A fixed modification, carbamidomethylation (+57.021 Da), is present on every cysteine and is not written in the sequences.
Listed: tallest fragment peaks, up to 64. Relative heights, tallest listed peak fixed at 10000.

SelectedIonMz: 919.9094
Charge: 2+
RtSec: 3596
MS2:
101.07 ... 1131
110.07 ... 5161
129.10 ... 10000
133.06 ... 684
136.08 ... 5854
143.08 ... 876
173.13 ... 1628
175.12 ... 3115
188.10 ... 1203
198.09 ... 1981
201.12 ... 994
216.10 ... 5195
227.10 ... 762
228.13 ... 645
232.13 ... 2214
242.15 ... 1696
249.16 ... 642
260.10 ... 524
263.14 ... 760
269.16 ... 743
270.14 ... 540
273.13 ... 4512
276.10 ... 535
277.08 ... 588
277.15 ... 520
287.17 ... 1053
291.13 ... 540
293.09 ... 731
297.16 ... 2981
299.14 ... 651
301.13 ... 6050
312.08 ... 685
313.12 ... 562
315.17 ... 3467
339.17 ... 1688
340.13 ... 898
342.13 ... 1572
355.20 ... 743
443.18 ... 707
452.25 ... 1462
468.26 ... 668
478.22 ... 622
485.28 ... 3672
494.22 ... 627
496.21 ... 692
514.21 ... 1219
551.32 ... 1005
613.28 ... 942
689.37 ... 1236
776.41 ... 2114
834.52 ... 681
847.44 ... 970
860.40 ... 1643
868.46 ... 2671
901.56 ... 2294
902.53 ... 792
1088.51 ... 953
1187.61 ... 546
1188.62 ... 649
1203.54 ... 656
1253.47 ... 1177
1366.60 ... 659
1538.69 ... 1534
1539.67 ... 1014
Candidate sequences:
  HYTAYDLDNWNGVDR (fairly high)
Modifications: none
Order not fixed by the main ion series: H1-Y2, T3-A4, L7-D8, N9-D14
Identified fragments: [(110.07, "immonium H"), (136.08, "immonium Y"), (175.12, "y(1)"), (273.13, "a(2)"), (301.13, "b(2)"), (860.40, "y(7)"), (1088.51, "y(9)"), (1203.54, "y(10)"), (1366.60, "y(11)"), (1538.69, "y(13)")]

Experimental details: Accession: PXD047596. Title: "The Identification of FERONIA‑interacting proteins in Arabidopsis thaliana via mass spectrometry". The biological material was derived from Arabidopsis thaliana. The peptides come from proteins digested with trypsin. Which instrument and fragmentation? Q Exactive HF-X and HCD.